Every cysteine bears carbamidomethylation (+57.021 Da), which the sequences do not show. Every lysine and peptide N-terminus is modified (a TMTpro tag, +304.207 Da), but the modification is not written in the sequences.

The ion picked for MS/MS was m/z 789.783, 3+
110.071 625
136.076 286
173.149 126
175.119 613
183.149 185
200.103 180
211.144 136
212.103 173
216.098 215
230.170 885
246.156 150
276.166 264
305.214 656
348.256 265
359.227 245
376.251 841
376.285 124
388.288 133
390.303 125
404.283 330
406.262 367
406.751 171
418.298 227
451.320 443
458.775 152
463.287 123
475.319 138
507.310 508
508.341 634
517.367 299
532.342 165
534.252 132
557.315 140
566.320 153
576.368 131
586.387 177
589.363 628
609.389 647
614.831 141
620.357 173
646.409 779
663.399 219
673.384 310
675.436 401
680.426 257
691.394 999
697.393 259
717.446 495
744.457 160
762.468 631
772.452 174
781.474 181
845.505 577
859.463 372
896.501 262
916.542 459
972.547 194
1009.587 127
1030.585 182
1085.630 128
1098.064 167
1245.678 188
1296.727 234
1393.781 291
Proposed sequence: VLEAQANTGGIIDTATGK
Confidence: confident
Modifications: only the fixed ones | Matched intensity: 35% | Backbone bonds with an ion: 15 of 17 | Protein match: Microtubule-actin cross-linking factor 1, isoforms 1/2/3/4/5 (MACF1, Q9UPN3) | Position in protein: 2688-2705 | Organism: Homo sapiens | Neutral mass: 2366.327 Da
Ion assignments: [(451.320, "y1"), (508.341, "y2"), (609.389, "y3"), (680.426, "y4"), (781.474, "y5"), (896.501, "y6"), (1009.587, "y7"), (404.283, "b1"), (517.367, "b2"), (646.409, "b3"), (717.446, "b4"), (845.505, "b5"), (916.542, "b6"), (1030.585, "b7"), (1245.678, "b10"), (663.399, "y4-NH3"), (376.285, "a1"), (216.098, "internal TGG"), (305.214, "intact tag")]

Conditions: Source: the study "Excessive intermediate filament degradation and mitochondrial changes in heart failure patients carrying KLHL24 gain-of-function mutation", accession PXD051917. Taxon: Homo sapiens. The protease used was trypsin. Fragmentation by HCD; spectra measured on Orbitrap Exploris 480.